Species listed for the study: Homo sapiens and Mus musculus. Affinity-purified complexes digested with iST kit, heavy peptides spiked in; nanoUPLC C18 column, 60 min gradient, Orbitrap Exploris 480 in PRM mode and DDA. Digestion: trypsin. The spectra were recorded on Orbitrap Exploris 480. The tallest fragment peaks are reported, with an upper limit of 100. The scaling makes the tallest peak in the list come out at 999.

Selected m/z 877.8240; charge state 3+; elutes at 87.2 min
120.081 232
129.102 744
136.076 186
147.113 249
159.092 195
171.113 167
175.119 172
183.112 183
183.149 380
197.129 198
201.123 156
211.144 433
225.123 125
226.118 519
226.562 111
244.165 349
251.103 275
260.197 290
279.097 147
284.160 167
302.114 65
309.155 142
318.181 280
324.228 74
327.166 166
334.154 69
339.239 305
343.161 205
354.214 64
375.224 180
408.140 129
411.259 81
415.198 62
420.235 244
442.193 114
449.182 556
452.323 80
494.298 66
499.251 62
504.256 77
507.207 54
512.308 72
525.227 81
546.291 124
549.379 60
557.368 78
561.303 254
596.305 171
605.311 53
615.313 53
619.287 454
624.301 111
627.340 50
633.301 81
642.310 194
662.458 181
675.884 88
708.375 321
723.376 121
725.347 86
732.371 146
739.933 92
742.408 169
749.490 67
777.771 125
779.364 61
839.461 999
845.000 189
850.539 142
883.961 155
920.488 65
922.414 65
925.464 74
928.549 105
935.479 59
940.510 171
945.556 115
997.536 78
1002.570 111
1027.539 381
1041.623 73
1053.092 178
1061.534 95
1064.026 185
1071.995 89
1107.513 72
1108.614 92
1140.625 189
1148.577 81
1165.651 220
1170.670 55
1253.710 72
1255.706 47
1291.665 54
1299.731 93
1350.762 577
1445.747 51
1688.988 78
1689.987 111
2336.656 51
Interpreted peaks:
129.10 → y1-H2O
147.11 → y1
183.11 → b2-H2O
201.12 → b2
244.17 → y2
284.16 → b3-H2O
309.16 → internal TPQ-H2O
324.23 → internal PLI
327.17 → internal TPQ
339.24 → internal PIK
354.21 → y3-H2O
411.26 → internal TVPI
420.24 → y8++
442.19 → internal PQTN[Deamidated]
452.32 → internal IKPL
499.25 → internal PVSSQ
512.31 → internal PLIST
546.29 → y5
549.38 → internal PIKPL
596.31 → internal PPVSSQ
627.34 → y6-H2O
642.31 → internal PQTN[Deamidated]TV
662.46 → internal PIKPLI
675.88 → y13++
725.35 → b7-H2O
739.93 → y14++
742.41 → y7
839.46 → y8
845.00 → y16++
925.46 → b9-H2O
940.51 → y9
1002.57 → y19++
1027.54 → y10
1053.09 → y20++
1108.61 → y21-NH3++
1140.63 → y11
1165.65 → y22++
1253.71 → y12
1350.76 → y13
1688.99 → y16
1689.99 → y16 iso1
Peptide: ISTPQTN[Deamidated]TVPIKPLISTPPVSSQPK (confidence 90%)
Modified residues: deamidation on N7
Elemental formula: C118H199N29O38
Error: -1.1 ppm
Share of listed intensity explained: 47%
Bond coverage: 16 of 24
Protein match: WW domain-containing adapter protein with coiled-coil (WAC, Q9BTA9)
Residues: 455-479
Taxon: Homo sapiens